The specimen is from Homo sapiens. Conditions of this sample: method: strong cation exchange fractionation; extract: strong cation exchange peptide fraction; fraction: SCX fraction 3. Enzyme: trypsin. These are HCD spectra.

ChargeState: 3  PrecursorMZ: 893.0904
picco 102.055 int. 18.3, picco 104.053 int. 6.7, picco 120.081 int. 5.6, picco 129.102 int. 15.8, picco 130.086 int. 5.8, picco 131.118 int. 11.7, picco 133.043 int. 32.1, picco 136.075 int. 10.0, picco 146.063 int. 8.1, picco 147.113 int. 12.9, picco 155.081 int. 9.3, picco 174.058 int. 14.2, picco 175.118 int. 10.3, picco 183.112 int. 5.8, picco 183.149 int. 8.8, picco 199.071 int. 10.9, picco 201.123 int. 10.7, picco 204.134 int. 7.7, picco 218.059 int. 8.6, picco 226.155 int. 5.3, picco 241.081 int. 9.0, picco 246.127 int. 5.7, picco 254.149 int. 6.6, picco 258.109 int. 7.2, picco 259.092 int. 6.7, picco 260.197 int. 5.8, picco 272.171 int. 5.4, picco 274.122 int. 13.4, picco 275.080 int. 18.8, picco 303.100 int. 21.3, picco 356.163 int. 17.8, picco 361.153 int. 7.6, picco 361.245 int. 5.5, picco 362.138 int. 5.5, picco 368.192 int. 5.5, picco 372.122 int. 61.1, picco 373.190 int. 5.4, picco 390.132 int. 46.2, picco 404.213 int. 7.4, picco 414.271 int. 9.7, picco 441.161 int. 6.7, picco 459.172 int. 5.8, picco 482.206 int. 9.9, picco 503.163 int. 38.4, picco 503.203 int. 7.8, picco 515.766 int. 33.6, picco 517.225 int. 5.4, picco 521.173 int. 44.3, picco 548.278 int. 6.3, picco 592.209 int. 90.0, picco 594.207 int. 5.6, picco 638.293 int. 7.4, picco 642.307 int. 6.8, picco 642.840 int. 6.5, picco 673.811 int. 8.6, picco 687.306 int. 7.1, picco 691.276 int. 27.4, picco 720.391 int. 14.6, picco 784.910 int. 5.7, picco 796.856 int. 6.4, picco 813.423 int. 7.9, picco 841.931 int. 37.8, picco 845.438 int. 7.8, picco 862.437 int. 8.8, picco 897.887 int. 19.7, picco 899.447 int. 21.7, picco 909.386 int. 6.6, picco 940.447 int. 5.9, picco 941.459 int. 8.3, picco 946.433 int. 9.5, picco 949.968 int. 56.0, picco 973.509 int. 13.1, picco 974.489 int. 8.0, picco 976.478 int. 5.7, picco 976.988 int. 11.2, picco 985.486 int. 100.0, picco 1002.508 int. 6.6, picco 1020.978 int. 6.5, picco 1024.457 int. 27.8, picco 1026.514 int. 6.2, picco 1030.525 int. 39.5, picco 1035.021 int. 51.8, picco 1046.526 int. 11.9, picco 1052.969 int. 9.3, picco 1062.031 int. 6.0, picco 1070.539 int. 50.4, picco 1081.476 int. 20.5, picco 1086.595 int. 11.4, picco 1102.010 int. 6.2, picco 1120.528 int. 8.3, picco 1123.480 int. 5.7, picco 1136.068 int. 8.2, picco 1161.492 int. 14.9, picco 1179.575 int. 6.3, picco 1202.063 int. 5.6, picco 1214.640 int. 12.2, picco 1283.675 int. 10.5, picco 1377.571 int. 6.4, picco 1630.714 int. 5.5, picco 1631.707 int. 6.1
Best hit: [+43.0058]-M[+15.9949]ESMAVATDGGERPGVPAGSGLSASQR
Reliability: possible
Lower-ranked matches: [+43.0058]-MESM[+15.9949]AVATDGGERPGVPAGSGLSASQR (possible)
The doubt is over which residue is modified.
Protein match: Guided entry of tail-anchored proteins factor CAMLG (CAMLG, P49069)
Protein's organism: Homo sapiens
Neutral mass: 2676.249 Da
Peak annotations (first sequence): 102.055: Imm-E; 104.053: Imm-M; 175.118: y1; 254.149: internal PGV; 373.190: internal MAVA; 515.766: y11 2+; 548.278: y5; 720.391: y15 2+; 784.910: y16 2+; 813.423: y17 2+; 841.931: y18 2+; 862.437: y9; 899.447: y19 2+; 941.459: y20-NH3 2+; 949.968: y20 2+; 976.478: y21-H2O 2+; 976.988: y21-H2O 2+ isotope; 985.486: y21 2+; 1026.514: y22-NH3 2+; 1030.525: y11; 1035.021: y22 2+; 1062.031: y23-NH3 2+; 1070.539: y23 2+; 1136.068: y24 2+; 1179.575: y25 2+; 1283.675: y14